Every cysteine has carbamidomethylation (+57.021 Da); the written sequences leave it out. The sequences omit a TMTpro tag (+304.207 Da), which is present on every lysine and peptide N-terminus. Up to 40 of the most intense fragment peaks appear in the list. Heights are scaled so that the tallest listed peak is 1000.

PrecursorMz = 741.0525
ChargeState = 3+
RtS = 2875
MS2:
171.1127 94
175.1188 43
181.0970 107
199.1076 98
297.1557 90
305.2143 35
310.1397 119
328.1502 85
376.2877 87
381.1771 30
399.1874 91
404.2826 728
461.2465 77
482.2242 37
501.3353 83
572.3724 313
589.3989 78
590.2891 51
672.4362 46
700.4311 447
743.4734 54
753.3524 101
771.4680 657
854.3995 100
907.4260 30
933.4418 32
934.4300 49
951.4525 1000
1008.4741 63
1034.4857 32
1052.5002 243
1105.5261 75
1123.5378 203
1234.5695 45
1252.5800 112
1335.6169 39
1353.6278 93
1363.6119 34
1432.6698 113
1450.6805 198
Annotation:
175.1188,y1 +R
461.2465,y4 +TGQ
590.2891,y5 +E
753.3524,y6 +Y
854.3995,y7 +T
951.4525,y8 +P
1052.5002,y9 +T
1123.5378,y10 +A
1252.5800,y11 +E
1353.6278,y12 +T
1450.6805,y13 +P
404.2826,b1 +V
501.3353,b2 +P
572.3724,b3 +A
700.4311,b4 +Q
771.4680,b5 +A
933.4418,y8-H2O
934.4300,y8-NH3
1034.4857,y9-H2O
1105.5261,y10-H2O
1234.5695,y11-H2O
1335.6169,y12-H2O
1432.6698,y13-H2O
376.2877,a1
672.4362,a4
743.4734,a5
171.1127,PT-CO internal
181.0970,PT-H2O internal
199.1076,PT internal
297.1557,PAQ internal
310.1397,PTE-H2O internal
328.1502,PTE internal
399.1874,APTE internal
305.2143,tag ion
Proposed peptide: VPAQAPTEATPTYETGQR
Assignment confidence: very high, 99%
PTMs: only the fixed ones | Molecular formula: C90[13C]7H154N24[15N]2O33 | Calculated monoisotopic mass: 2220.1347 Da | Error: +0.4 ppm | Explained intensity: 95% | Bond coverage: 15 of 17 | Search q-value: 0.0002 | Source protein: Tuberin (Tsc2, P49816) | Residues: 1778-1795 | Stretches of unproven order: T15-Q17

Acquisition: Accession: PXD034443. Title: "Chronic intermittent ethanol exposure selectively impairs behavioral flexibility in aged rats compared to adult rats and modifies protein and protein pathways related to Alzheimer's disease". Material from Rattus norvegicus was analysed. Sample conditions: material: hippocampus; time: young adult (8 weeks old at start); tmt mix: ethanol gavage and water gavage rats; fraction: 17. Protease used: trypsin. Spectra from Q Exactive HF.